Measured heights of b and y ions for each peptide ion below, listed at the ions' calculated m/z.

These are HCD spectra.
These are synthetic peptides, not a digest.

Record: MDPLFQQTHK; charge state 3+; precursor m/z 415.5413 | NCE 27
[147.113,109] (y1)
[247.075,336] (b2)
[284.172,112] (y2)
[321.172,12] (y5^2)
[344.127,27] (b3)
[385.219,117] (y3)
[394.706,111] (y6^2)
[451.248,153] (y7^2)
[457.212,27] (b4)
[499.775,1000] (y8^2)
[513.278,115] (y4)
[557.288,176] (y9^2)
[604.280,12] (b5)
[641.337,186] (y5)
[788.405,587] (y6)
[901.489,179] (y7)

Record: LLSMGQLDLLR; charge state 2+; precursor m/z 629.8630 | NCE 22
[175.119,76] (y1)
[227.175,580] (b2)
[288.203,51] (y2)
[314.207,215] (b3)
[401.287,54] (y3)
[407.743,9] (y7^2)
[445.248,31] (b4)
[473.263,35] (y8^2)
[502.269,27] (b5)
[516.314,125] (y4)
[516.779,423] (y9^2)
[573.321,135] (y10^2)
[743.412,32] (b7)
[757.457,97] (y6)
[814.478,478] (y7)
[858.439,33] (b8)
[945.519,196] (y8)
[971.523,22] (b9)
[1032.551,1000] (y9)
[1084.607,14] (b10)
[1145.635,34] (y10)

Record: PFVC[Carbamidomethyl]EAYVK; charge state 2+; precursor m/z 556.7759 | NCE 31
[147.113,276] (y1)
[245.128,674] (b2)
[246.181,122] (y2)
[344.197,155] (b3)
[385.181,12] (y6^2)
[409.245,90] (y3)
[480.282,109] (y4)
[504.228,39] (b4)
[508.250,21] (y8^2)
[609.324,104] (y5)
[633.270,81] (b5)
[704.307,147] (b6)
[769.355,604] (y6)
[867.371,131] (b7)
[868.423,1000] (y7)
[966.439,47] (b8)
[1015.492,653] (y8)

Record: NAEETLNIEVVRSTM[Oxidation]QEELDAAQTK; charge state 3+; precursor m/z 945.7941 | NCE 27
[186.087,572] (b2)
[315.130,523] (b3)
[444.173,150] (b4)
[518.293,225] (y5)
[640.295,173] (y11^2)
[812.386,301] (y14^2)
[861.920,355] (y15^2)
[875.447,156] (y8)
[911.454,275] (y16^2)
[975.975,830] (y17^2)
[1032.518,351] (y18^2)
[1089.539,1000] (y19^2)
[1146.081,225] (y20^2)
[1196.605,644] (y21^2)
[1261.126,553] (y22^2)
[1325.647,334] (y23^2)

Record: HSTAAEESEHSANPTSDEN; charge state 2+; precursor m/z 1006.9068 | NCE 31
[225.098,803] (b2)
[262.103,70] (y2)
[326.146,52] (b3)
[397.183,106] (b4)
[464.162,106] (y4)
[468.220,190] (b5)
[540.223,81] (b10^2)
[565.210,56] (y5)
[583.739,71] (b11^2)
[597.263,160] (b6)
[644.258,149] (y12^2)
[662.263,1000] (y6)
[676.279,425] (b13^2)
[726.305,173] (b7)
[775.329,105] (b15^2)
[776.306,179] (y7)
[813.337,107] (b8)
[876.359,290] (b17^2)
[940.880,178] (b18^2)
[942.380,254] (b9)
[1071.434,147] (y10)
[1079.439,278] (b10)
[1166.471,122] (b11)
[1237.508,183] (b12)
[1287.508,78] (y12)
[1351.551,670] (b13)
[1788.715,78] (y17)

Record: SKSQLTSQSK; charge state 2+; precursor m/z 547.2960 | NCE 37
[147.113,1000] (y1)
[216.134,706] (b2)
[234.145,328] (y2)
[303.166,126] (b3)
[362.203,92] (y3)
[431.225,125] (b4)
[449.235,424] (y4)
[503.780,89] (y9^2)
[544.309,66] (b5)
[550.283,506] (y5)
[645.357,95] (b6)
[663.367,440] (y6)
[732.389,69] (b7)
[791.426,156] (y7)
[860.447,135] (b8)
[878.458,845] (y8)

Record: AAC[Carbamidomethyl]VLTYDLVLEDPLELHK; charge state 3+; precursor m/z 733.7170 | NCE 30
[143.081,191] (b2)
[147.113,94] (y1)
[284.172,270] (y2)
[303.112,656] (b3)
[368.721,136] (y6^2)
[397.256,158] (y3)
[402.181,178] (b4)
[426.235,45] (y7^2)
[515.265,73] (b5)
[526.298,96] (y4)
[547.298,84] (y9^2)
[596.832,34] (y10^2)
[616.312,66] (b6)
[639.382,37] (y5)
[653.374,16] (y11^2)
[710.888,32] (y12^2)
[736.435,1000] (y6)
[779.376,13] (b7)
[792.419,74] (y13^2)
[842.943,80] (y14^2)
[851.462,410] (y7)
[894.403,132] (b8)
[899.485,95] (y15^2)
[949.019,47] (y16^2)
[980.505,592] (y8)
[1007.487,62] (b9)
[1093.589,866] (y9)
[1192.657,307] (y10)
[1305.741,80] (y11)
[1420.768,95] (y12)
[1583.832,34] (y13)
[1684.879,41] (y14)

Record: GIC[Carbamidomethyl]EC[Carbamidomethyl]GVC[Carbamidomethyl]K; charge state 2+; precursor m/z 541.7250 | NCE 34
[147.113,305] (y1)
[171.113,232] (b2)
[307.143,704] (y2)
[312.136,22] (y5^2)
[331.143,98] (b3)
[406.212,111] (y3)
[456.672,334] (y7^2)
[460.186,15] (b4)
[463.233,334] (y4)
[513.214,23] (y8^2)
[623.264,684] (y5)
[752.307,463] (y6)
[912.337,1000] (y7)

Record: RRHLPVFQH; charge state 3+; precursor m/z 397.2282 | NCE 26
[156.077,602] (y1)
[157.108,5] (b2^2)
[225.638,35] (b3^2)
[282.180,30] (b4^2)
[284.135,9] (y2)
[313.210,19] (b2)
[314.166,59] (y5^2)
[330.706,12] (b5^2)
[380.240,103] (b6^2)
[431.204,16] (y3)
[453.775,241] (b7^2)
[517.804,1000] (b8^2)
[530.272,14] (y4)
[563.352,12] (b4)
[627.325,65] (y5)
[740.409,7] (y6)
[906.542,20] (b7)

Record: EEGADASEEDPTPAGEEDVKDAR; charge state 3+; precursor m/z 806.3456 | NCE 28
[175.119,39] (y1)
[181.095,13] (y3^2)
[246.156,518] (y2)
[259.092,145] (b2)
[294.677,25] (y5^2)
[316.114,117] (b3)
[361.183,67] (y3)
[387.151,49] (b4)
[416.712,25] (y7^2)
[489.278,60] (y4)
[502.178,61] (b5)
[509.744,81] (y9^2)
[545.262,61] (y10^2)
[573.215,73] (b6)
[588.346,99] (y5)
[593.789,1000] (y11^2)
[644.312,85] (y12^2)
[660.247,65] (b7)
[692.839,878] (y13^2)
[703.373,64] (y6)
[750.352,273] (y14^2)
[789.290,37] (b8)
[814.874,236] (y15^2)
[832.416,66] (y7)
[879.395,233] (y16^2)
[918.332,24] (b9)
[922.911,547] (y17^2)
[958.429,234] (y18^2)
[961.458,24] (y8)
[1015.943,238] (y19^2)
[1018.480,151] (y9)
[1033.359,70] (b10)
[1051.461,38] (y20^2)
[1079.972,167] (y21^2)
[1089.517,69] (y10)
[1186.570,415] (y11)
[1231.460,38] (b12)
[1287.618,32] (y12)
[1384.670,134] (y13)
[1499.697,20] (y14)

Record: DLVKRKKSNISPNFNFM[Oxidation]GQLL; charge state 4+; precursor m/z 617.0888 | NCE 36
[132.102,1000] (y1)
[229.118,170] (b2)
[245.186,226] (y2)
[423.926,100] (b11^3)
[456.277,89] (b12^3)
[456.282,89] (b4)
[494.291,146] (b13^3)
[535.327,54] (b9^2)
[543.314,78] (b14^3)
[581.328,146] (b15^3)
[591.870,196] (b10^2)
[630.351,107] (b16^3)
[635.385,471] (b11^2)
[679.363,77] (b17^3)
[683.912,54] (b12^2)
[698.370,59] (b18^3)
[740.933,544] (b13^2)
[814.468,323] (b14^2)
[871.489,550] (b15^2)
[945.023,208] (b16^2)

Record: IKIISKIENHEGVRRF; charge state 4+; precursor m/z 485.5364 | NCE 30
[166.086,103] (y1)
[242.186,152] (b2)
[317.693,75] (y5^2)
[322.187,8] (y2)
[338.846,8] (y8^3)
[355.270,79] (b3)
[382.214,15] (y6^2)
[419.555,49] (y10^3)
[450.744,23] (y7^2)
[462.253,68] (y11^3)
[468.354,10] (b4)
[491.264,275] (y12^3)
[507.765,129] (y8^2)
[528.958,415] (y13^3)
[555.386,11] (b5)
[566.653,1000] (y14^3)
[572.286,275] (y9^2)
[609.351,447] (y15^3)
[628.828,313] (y10^2)
[683.481,15] (b6)
[692.876,139] (y11^2)
[736.392,840] (y12^2)
[792.934,221] (y13^2)
[849.476,45] (y14^2)